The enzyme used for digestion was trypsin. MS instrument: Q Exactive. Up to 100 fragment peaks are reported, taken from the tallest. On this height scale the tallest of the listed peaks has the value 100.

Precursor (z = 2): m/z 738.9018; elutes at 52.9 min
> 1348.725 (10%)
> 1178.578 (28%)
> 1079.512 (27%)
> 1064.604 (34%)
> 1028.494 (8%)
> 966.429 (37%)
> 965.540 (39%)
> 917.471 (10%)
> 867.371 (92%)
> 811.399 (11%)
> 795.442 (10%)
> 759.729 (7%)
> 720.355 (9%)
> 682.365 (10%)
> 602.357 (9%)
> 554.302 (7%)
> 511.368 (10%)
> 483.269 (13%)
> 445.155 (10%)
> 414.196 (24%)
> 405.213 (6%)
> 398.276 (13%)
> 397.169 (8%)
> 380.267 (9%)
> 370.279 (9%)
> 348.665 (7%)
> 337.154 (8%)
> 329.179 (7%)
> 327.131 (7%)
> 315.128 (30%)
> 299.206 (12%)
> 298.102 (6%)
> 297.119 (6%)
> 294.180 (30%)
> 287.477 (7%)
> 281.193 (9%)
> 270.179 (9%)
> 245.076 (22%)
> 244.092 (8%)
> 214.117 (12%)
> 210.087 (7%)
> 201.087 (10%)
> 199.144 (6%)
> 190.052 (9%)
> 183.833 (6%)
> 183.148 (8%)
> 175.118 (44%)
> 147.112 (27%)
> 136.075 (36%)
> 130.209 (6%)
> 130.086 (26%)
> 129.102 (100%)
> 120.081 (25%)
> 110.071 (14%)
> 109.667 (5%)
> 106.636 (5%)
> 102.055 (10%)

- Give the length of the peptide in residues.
  A total of 13 residues.

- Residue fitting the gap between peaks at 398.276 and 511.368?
  With a residue mass of 113.084, leucine or isoleucine (L/I) matches the gap of 113.092.

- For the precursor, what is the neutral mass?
  1475.789 Da. Working: subtract the proton mass 1.00728 from the m/z, then multiply by 2.

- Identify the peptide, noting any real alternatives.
  KAVVIVPSDEEYK (high, 99%)

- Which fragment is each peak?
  [(147.112, "y1"), (867.371, "y7"), (966.429, "y8"), (1079.512, "y9"), (1178.578, "y10"), (1348.725, "y12"), (299.206, "b3"), (398.276, "b4"), (511.368, "b5"), (129.102, "y1-H2O"), (130.086, "y1-NH3"), (281.193, "b3-H2O"), (380.267, "b4-H2O"), (370.279, "a4"), (270.179, "internal AVV"), (102.055, "E immonium"), (136.075, "Y immonium")]

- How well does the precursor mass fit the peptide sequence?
  Expected m/z 738.9009; deviation +1.3 ppm.

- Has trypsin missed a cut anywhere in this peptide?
  1 missed, following K1.

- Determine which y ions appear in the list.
  y1, y7, y8, y9, y10 and y12.